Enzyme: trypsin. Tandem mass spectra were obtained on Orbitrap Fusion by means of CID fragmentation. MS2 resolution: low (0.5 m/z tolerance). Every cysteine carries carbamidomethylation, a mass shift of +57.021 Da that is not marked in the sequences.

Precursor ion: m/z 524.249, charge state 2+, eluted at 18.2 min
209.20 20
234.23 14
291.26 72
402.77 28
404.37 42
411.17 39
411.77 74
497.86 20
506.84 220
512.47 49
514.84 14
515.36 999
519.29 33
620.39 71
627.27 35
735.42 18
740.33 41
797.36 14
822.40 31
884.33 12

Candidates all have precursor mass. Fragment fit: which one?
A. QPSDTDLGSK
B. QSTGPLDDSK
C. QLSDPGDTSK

The answer is A. Matches (b and y ions) = 8 for A, 1 for B and 2 for C.

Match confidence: almost certain, 99%
Labelled peaks: 234.23 y2 +SK, 291.26 y3 +G, 404.37 y4 +L, 519.29 y5 +D, 620.39 y6 +T, 735.42 y7 +D, 822.40 y8 +S, 411.77 y8^2, 402.77 y8-18^2, 209.20 b2-17, 411.17 b4-17, 627.27 b6-17, 740.33 b7-17, 797.36 b8-17, 515.36 precursor-18^2